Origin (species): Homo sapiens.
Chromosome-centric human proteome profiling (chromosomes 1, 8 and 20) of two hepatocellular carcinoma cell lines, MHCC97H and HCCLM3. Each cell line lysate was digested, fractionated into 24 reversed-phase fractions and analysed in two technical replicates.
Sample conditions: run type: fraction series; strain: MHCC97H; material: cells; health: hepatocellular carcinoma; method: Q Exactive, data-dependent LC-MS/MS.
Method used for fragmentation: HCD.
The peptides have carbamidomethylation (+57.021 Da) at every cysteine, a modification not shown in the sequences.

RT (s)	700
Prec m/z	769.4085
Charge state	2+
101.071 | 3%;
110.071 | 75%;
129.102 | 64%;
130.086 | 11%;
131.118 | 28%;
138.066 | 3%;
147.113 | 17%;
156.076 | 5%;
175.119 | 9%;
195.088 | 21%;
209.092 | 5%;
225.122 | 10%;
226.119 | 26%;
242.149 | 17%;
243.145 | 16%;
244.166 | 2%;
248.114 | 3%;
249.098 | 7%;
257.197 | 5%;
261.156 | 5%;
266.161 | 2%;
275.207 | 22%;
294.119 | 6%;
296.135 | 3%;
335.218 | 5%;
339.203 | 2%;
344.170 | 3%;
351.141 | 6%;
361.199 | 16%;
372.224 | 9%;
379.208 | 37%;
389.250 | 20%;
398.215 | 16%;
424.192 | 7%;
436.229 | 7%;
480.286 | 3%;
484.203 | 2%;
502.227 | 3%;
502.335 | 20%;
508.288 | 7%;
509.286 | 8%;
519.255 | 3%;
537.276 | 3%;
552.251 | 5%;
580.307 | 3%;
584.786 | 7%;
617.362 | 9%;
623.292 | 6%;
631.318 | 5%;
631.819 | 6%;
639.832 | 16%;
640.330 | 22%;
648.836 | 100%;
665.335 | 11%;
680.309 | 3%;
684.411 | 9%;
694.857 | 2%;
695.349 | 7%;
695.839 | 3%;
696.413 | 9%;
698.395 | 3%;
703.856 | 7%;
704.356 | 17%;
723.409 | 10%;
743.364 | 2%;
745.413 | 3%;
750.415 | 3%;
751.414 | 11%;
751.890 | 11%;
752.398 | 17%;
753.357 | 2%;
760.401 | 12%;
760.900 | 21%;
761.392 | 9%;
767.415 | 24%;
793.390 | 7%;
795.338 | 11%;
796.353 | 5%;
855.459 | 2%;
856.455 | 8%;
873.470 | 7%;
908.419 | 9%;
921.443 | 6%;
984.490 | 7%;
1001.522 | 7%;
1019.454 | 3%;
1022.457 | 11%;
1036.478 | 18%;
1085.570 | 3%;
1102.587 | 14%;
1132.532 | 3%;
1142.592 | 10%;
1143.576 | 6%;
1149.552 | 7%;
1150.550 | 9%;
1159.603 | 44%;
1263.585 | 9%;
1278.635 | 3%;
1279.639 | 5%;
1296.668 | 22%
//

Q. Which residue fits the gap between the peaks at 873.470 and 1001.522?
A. With a residue mass of 128.059, glutamine (Q) matches the gap of 128.052.

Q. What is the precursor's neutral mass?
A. 1536.802 Da [(m/z − 1.00728) × 2].

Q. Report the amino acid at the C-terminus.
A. K, that is, lysine.

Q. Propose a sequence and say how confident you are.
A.
1. LQHGTQQQDLNKK [99%]

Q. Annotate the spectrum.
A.
101.071,immonium Q
110.071,immonium H
129.102,y1-H2O
130.086,y1-NH3
147.113,y1
195.088,HG internal
225.122,b2-NH3
242.149,b2
243.145,NK internal
257.197,y2-H2O
275.207,y2
296.135,HGT internal
361.199,b3-H2O
372.224,y3-NH3
379.208,b3
389.250,y3
424.192,QHGT internal
436.229,b4
502.335,y4
537.276,b5
580.307,y10++
617.362,y5
623.292,b11-H2O++
639.832,y11-H2O++
640.330,y11-NH3++
648.836,y11++
665.335,b6
703.856,y12-H2O++
704.356,y12-NH3++
745.413,y6
760.401,p-H2O++
760.900,p-NH3++
793.390,b7
855.459,y7-H2O
856.455,y7-NH3
873.470,y7
921.443,b8
1001.522,y8
1019.454,b9-NH3
1036.478,b9
1085.570,y9-NH3
1102.587,y9
1132.532,b10-NH3
1142.592,y10-NH3
1149.552,b10
1150.550,b10 iso1
1159.603,y10
1263.585,b11
1278.635,y11-H2O
1279.639,y11-NH3
1296.668,y11

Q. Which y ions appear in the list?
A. y1, y2, y3, y4, y5, y6, y7, y8, y9, y10 and y11.